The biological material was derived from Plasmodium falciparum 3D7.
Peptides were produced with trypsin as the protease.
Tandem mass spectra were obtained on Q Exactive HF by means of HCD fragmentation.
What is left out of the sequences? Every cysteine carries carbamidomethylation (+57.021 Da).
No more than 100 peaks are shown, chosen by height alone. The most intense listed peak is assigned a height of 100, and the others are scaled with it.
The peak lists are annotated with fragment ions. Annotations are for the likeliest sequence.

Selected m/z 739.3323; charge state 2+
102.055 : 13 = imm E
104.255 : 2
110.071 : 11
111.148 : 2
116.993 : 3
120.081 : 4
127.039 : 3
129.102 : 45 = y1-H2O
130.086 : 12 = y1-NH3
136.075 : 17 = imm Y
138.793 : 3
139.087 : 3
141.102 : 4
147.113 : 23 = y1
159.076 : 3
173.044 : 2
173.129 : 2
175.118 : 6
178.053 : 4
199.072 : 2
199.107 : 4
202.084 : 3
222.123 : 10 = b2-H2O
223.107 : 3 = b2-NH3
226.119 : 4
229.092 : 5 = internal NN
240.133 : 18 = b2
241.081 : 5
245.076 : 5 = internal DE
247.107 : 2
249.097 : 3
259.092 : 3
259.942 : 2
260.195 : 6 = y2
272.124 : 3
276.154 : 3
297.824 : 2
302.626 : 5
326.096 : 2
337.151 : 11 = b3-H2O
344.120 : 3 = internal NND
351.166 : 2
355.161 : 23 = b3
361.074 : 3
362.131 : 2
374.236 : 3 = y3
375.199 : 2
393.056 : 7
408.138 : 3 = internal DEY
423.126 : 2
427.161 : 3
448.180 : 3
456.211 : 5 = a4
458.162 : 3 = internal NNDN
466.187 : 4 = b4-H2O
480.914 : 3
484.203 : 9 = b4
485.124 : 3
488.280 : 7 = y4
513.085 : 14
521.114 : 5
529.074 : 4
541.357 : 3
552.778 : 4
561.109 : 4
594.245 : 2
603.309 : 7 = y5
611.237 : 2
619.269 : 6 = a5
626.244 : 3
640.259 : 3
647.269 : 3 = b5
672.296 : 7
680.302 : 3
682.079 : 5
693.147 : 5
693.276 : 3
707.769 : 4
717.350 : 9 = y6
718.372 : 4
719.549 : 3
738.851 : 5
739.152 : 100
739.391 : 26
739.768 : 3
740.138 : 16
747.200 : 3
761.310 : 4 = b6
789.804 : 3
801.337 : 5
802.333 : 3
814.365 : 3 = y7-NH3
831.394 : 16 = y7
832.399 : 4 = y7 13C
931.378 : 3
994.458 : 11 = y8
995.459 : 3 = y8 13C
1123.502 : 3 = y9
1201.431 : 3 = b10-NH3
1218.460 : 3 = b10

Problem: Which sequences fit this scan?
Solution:
  [Gln->pyro-Glu]-QKDEYNNDNNIK	0.99

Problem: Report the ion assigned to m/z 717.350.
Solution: Ion: y6. m/z: 717.350. Corresponds to the last 6 residues (NDNNIK), charge 1+.